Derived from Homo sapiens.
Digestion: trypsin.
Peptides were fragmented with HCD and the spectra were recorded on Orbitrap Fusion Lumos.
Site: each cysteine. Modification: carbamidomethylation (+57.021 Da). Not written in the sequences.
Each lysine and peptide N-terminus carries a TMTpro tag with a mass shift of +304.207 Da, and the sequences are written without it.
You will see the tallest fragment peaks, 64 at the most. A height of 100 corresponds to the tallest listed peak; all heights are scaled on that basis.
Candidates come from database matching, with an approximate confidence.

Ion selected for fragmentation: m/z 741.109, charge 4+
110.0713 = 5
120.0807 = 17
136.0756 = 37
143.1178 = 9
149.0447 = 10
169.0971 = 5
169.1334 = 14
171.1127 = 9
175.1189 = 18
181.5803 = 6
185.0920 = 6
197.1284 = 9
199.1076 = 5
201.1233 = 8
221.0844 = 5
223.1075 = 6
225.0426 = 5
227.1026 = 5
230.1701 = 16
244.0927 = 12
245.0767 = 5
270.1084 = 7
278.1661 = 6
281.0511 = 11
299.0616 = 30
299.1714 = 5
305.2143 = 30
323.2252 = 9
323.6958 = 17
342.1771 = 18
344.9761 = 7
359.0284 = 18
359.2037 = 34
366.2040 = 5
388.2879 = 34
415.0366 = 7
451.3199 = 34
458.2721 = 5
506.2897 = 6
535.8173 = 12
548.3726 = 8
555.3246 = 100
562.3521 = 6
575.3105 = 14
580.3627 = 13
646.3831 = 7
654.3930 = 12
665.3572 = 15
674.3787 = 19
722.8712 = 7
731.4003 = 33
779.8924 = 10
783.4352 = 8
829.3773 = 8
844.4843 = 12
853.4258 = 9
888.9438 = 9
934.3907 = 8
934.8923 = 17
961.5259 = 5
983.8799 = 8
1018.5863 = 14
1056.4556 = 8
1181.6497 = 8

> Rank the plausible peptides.
1. SNS[Phospho]VGIQDAFNDGSDSTFQKR, 95%

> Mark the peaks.
731.4003: b5-H3PO4, 305.2143: intact tag, 674.3787: b4-H3PO4, 175.1189: y1, 120.0807: Imm-F, 665.3572: y9^2, 575.3105: b3-H3PO4, 844.4843: b6-H3PO4, 535.8173: y6^2, 779.8924: y11^2, 853.4258: y12^2, 888.9438: y13^2, 829.3773: b5, 722.8712: y10^2, 506.2897: b2, 299.1714: int. GIQ

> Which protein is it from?
AT-rich interactive domain-containing protein 1A (ARID1A, O14497), residues 1182 to 1202.

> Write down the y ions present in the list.
y1, y6, y9, y10, y11, y12 and y13.

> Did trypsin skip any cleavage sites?
Missed cleavage count: 1; located after K20.

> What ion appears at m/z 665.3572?
m/z 665.3572 is y9^2: the last 9 residues (GSDSTFQKR), charge 2+.